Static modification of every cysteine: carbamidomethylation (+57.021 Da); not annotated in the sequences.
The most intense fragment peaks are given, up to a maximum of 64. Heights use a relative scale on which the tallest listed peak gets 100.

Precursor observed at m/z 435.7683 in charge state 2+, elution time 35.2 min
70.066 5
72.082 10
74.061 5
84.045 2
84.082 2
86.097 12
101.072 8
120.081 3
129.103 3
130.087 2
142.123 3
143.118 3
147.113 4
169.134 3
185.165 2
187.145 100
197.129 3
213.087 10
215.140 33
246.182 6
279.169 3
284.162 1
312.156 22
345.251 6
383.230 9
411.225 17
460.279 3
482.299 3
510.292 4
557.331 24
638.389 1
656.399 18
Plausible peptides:
- TIVPDVVK (99%)
Monoisotopic mass: 869.5222 Da; Error: -0.2 ppm; Share of listed intensity explained: 88%; Backbone bonds with an ion: 6 of 7; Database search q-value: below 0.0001; Measured neutral mass: 869.522 Da
Peak assignments:
70.066 5 imm(P)
72.082 10 imm(V)
74.061 5 a1
84.045 2 ?
84.082 2 imm(K-NH3)
86.097 12 imm(L/I)
101.072 8 ?
120.081 3 ?
129.103 3 y1-H2O
130.087 2 y1-NH3
142.123 3 ?
143.118 3 ?
147.113 4 y1
169.134 3 ?
185.165 2 ?
187.145 100 a2
197.129 3 b2-H2O
213.087 10 int PD
215.140 33 b2
246.182 6 y2
279.169 3 y5²⁺
284.162 1 ?
312.156 22 int VPD
345.251 6 y3
383.230 9 ?
411.225 17 int VPDV
460.279 3 y4
482.299 3 ?
510.292 4 ?
557.331 24 y5
638.389 1 y6-H2O
656.399 18 y6

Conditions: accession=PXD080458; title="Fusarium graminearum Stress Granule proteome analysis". Taxon: Fusarium graminearum. The protease here was trypsin. Acquisition instrument: Q Exactive.